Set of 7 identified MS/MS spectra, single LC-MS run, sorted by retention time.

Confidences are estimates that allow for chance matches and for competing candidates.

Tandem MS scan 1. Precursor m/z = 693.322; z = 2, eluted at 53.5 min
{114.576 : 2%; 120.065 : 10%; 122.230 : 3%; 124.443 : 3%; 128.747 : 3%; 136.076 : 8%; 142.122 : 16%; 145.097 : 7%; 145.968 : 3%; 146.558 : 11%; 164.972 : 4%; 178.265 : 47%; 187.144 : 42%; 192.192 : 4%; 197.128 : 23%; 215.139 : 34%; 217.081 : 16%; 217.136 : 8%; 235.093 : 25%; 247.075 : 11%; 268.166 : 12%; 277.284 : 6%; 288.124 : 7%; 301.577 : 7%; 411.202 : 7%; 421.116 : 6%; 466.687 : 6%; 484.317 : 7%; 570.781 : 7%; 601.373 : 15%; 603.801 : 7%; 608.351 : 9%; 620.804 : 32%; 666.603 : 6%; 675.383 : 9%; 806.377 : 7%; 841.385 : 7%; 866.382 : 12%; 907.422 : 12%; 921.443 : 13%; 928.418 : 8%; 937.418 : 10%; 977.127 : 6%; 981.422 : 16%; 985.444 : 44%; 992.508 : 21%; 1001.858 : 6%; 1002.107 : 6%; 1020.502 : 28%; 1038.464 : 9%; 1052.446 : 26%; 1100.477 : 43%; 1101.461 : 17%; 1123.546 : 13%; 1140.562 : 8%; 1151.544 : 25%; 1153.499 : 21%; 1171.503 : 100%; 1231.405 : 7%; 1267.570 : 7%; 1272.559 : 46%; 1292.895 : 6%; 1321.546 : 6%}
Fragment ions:
* 1171.503 = y11
* 1272.559 = y12
* 985.444 = y9
* 1100.477 = y10
* 187.144 = a2
* 215.139 = b2
* 1020.502 = b10
* 235.093 = y2
* 1151.544 = b11
* 197.128 = b2-H2O
* 1153.499 = y11-H2O
* 217.081 = y2-H2O
* 921.443 = b9
* 268.166 = b3-H2O
* 247.075 = int MD
* 120.065 = y1
* 136.076 = imm Y
* 928.418 = y8
* 841.385 = y7
Candidates:
1. ITADGSRYGVMDT (secure)
PTMs: none | Protein's organism: Homo sapiens

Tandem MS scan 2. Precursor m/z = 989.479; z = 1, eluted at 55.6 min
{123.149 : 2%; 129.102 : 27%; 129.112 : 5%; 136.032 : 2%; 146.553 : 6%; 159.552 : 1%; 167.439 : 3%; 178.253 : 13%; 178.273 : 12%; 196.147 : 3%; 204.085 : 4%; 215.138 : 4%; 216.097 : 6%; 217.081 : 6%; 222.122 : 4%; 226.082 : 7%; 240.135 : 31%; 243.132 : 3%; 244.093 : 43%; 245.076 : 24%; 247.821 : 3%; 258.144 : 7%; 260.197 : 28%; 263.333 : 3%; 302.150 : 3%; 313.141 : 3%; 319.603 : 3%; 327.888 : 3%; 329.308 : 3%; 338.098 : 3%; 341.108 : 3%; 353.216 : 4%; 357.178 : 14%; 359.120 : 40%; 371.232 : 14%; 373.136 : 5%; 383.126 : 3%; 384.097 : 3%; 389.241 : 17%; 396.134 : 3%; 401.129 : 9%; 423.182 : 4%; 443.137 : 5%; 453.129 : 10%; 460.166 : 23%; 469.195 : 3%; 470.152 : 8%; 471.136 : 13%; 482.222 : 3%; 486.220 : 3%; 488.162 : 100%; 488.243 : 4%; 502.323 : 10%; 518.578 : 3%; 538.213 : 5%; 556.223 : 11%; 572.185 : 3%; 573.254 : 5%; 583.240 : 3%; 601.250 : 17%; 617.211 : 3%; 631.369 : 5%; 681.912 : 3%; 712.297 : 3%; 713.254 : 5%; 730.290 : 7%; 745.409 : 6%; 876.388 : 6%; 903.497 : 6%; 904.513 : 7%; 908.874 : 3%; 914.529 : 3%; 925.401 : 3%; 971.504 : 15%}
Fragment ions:
* 488.162 = b4
* 244.093 = int EN
* 359.120 = b3
* 240.135 = int EK-H2O
* 260.197 = y2
* 245.076 = b2
* 460.166 = a4
* 389.241 = y3
* 601.250 = b5
* 371.232 = y3-H2O
* 357.178 = int NEI
* 471.136 = b4-NH3
* 502.323 = y4
* 470.152 = b4-H2O
* 258.144 = int EK
* 226.082 = int EN-H2O
* 730.290 = b6
* 217.081 = a2
* 745.409 = y6
* 216.097 = int EN-CO
* 573.254 = a5
* 373.136 = int ENE
* 713.254 = b6-NH3
* 631.369 = y5
* 215.138 = int EI-CO
* 243.132 = int EI
* 486.220 = int ENEI
* 583.240 = b5-H2O
Candidates:
1. DENEIEKL (secure)
PTMs: none | Protein's organism: Homo sapiens

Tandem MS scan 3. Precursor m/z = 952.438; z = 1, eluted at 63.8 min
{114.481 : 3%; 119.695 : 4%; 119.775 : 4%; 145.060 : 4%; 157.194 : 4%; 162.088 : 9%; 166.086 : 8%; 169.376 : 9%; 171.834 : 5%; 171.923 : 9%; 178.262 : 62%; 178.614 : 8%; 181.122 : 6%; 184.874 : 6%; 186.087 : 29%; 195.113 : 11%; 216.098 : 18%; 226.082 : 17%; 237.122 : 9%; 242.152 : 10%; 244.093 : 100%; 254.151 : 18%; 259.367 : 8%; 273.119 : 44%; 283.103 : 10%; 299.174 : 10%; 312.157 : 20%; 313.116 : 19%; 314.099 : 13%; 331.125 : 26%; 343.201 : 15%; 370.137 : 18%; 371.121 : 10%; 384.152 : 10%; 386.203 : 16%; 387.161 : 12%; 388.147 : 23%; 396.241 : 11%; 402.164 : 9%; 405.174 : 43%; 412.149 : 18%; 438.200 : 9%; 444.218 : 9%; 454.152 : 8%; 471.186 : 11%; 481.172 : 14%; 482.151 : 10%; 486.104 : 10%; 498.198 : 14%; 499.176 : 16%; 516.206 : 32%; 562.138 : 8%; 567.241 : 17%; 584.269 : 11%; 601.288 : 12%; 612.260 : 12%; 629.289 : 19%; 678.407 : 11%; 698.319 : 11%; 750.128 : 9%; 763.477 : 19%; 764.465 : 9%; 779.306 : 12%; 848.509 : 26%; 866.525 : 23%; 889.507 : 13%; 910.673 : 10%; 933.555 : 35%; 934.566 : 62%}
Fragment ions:
* 244.093 = b2
* 273.119 = int SGQ
* 516.206 = b5
* 331.125 = b3
* 388.147 = b4
* 629.289 = b6
* 370.137 = b4-H2O
* 216.098 = a2
* 499.176 = b5-NH3
* 386.203 = int SGQL
* 498.198 = b5-H2O
* 612.260 = b6-NH3
* 299.174 = int GQL
* 371.121 = b4-NH3
* 237.122 = y2
* 402.164 = int ESGQ
* 166.086 = y1
Candidates:
1. NESGQLSAF (secure)
PTMs: none | Protein's organism: Homo sapiens

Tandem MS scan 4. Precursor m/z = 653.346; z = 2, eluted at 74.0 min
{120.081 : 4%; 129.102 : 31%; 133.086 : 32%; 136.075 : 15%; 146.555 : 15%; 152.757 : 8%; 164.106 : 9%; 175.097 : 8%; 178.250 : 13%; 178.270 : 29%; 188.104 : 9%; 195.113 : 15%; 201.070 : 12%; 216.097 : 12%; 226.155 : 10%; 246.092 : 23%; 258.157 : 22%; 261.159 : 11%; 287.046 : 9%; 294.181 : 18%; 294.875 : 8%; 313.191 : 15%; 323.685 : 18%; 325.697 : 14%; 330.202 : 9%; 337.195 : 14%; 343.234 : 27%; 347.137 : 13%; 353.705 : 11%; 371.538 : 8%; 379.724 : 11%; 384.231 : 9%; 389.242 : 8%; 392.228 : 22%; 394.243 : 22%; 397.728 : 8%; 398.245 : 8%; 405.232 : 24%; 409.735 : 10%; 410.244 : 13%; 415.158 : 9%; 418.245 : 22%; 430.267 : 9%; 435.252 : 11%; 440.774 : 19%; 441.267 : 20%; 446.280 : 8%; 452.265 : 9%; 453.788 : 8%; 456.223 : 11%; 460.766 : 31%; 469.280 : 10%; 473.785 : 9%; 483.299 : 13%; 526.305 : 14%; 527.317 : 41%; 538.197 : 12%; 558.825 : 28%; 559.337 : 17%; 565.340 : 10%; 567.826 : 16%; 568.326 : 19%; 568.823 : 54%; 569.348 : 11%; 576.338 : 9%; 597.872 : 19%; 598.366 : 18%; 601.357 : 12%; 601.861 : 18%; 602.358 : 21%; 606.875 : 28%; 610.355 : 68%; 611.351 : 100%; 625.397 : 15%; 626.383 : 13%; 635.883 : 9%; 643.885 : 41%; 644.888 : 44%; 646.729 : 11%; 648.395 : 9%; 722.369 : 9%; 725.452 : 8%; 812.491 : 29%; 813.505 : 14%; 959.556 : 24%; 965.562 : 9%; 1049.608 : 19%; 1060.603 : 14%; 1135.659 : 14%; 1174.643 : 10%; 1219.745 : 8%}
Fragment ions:
* 527.317 = y5
* 812.491 = y8
* 343.234 = y3
* 959.556 = y9
* 246.092 = b2
* 1060.603 = y10
* 347.137 = b3
* 626.383 = y6
* 1174.643 = y11
* 430.267 = y4
* 725.452 = y7
* 120.081 = imm F
Candidates:
1. MNTFSVVPSPKV (probable)
PTMs: none

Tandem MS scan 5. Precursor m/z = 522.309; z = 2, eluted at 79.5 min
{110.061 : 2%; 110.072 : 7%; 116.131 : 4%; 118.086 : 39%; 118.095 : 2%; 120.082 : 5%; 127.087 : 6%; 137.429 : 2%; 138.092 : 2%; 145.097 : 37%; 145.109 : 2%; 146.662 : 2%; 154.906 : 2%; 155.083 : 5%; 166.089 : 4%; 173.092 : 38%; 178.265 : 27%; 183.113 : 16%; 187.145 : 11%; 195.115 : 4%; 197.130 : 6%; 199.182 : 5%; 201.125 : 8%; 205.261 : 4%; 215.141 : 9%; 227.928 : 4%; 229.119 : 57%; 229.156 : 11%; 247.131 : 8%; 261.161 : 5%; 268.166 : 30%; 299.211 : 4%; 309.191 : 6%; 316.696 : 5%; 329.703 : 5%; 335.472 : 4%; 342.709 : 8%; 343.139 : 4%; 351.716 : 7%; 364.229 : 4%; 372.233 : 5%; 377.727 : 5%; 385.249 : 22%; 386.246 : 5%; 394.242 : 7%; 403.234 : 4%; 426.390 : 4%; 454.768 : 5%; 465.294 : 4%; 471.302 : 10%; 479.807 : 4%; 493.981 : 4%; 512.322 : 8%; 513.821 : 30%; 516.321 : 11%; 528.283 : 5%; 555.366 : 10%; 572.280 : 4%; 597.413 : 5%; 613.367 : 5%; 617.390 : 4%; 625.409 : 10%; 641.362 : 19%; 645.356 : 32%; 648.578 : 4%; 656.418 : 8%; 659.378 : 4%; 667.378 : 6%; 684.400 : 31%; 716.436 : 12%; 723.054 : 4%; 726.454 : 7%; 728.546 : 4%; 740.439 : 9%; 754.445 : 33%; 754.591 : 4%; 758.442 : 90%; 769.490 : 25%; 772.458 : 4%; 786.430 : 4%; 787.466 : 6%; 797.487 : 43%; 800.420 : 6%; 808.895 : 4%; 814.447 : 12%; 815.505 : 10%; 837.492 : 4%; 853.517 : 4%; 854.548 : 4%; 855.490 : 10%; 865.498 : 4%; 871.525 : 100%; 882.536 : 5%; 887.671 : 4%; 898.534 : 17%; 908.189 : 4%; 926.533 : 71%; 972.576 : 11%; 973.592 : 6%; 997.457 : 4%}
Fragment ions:
* 871.525 = y7
* 758.442 = y6
* 926.533 = b8
* 229.119 = y2-H2O
* 797.487 = b7
* 118.086 = y1
* 173.092 = b2
* 145.097 = a2
* 645.356 = y5
* 684.400 = b6
* 268.166 = b3-H2O
* 769.490 = a7
* 898.534 = a8
* 972.576 = y8
* 187.145 = int TI-CO
* 555.366 = b5
* 215.141 = int TI
* 740.439 = y6-H2O
* 342.709 = b6(2+)
* 247.131 = y2
* 512.322 = int ILRE
* 667.378 = b6-NH3
* 197.130 = int TI-H2O
* 155.083 = b2-H2O
* 454.768 = b8-H2O(2+)
* 528.283 = int RELE
* 853.517 = y7-H2O
Candidates:
1. ATILRELEV (secure)
PTMs: none | Protein's organism: Homo sapiens

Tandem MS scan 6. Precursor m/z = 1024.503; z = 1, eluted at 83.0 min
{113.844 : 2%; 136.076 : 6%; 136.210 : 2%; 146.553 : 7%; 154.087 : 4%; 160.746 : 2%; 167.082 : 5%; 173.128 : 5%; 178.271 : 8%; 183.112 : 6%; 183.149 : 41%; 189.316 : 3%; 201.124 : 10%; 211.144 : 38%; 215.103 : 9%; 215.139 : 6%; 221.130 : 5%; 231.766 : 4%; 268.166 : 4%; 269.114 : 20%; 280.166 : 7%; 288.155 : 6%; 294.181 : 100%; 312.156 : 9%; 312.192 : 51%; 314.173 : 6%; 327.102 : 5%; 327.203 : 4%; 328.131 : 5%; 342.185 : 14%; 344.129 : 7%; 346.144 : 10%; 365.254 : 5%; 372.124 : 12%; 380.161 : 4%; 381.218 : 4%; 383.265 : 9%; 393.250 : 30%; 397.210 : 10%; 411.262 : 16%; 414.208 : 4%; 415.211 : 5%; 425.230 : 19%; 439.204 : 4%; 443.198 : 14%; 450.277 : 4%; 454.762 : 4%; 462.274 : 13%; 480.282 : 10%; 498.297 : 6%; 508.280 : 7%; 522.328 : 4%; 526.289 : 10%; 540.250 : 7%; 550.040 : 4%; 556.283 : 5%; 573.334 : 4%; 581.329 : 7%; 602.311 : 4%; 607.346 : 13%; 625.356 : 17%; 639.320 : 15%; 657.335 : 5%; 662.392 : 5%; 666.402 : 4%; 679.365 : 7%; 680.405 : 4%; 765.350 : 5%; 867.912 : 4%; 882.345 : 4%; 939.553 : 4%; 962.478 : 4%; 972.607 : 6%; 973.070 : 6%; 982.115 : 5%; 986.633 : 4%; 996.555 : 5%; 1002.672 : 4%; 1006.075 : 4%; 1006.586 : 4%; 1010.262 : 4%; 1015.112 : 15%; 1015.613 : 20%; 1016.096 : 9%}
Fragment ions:
* 269.114 = y2
* 639.320 = b6-H2O
* 443.198 = b4
* 346.144 = b3
* 215.103 = b2
* 679.365 = y6
* 136.076 = imm Y
* 657.335 = b6
* 556.283 = b5
Candidates:
1. VDMPITVSY (probable)
PTMs: none | Protein's organism: Homo sapiens

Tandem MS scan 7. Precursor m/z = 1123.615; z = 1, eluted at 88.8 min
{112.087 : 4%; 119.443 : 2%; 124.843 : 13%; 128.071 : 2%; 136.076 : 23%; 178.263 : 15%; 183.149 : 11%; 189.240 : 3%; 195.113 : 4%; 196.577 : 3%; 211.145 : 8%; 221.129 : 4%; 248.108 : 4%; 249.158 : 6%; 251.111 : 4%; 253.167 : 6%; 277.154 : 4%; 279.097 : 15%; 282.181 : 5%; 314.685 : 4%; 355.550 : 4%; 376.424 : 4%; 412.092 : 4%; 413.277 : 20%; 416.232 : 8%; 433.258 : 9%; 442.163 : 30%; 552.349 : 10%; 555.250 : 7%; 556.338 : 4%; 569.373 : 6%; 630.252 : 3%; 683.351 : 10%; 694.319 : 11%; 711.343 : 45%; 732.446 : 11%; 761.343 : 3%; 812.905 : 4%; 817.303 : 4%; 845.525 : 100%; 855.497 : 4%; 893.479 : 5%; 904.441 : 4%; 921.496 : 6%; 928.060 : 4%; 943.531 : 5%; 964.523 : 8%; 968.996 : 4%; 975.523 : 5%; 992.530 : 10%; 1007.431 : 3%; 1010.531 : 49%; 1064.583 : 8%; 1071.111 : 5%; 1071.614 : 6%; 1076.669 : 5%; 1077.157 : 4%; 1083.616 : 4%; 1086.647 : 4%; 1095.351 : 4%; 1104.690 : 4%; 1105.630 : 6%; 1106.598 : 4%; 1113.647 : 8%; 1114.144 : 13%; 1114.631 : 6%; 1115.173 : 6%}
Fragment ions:
* 845.525 = y7
* 711.343 = b5
* 442.163 = b3
* 136.076 = imm Y
* 413.277 = y4
* 279.097 = b2
* 183.149 = int PI-CO
* 694.319 = b5-NH3
* 992.530 = b8
* 552.349 = y5-NH3
* 683.351 = a5
* 433.258 = int YLR
* 964.523 = a8
* 211.145 = int PI
* 555.250 = b4
* 249.158 = int YL-CO
* 569.373 = y5
* 921.496 = b7
* 282.181 = int PIA
* 943.531 = y8-NH3
* 277.154 = int YL
* 904.441 = b7-NH3
* 1106.598 = prec-NH3
* 112.087 = imm R-NH3
Candidates:
1. YDYLRPIAL (secure)
PTMs: none | Protein's organism: Homo sapiens

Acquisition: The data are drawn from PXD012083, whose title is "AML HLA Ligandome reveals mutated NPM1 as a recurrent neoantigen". The sample derives from Homo sapiens. Sample conditions: clinical group: acute myeloid leukemia; extract: HLA-bound peptides (immunoprecipitation). The peptides were not produced by a protease digestion step. Which fragmentation method? HCD.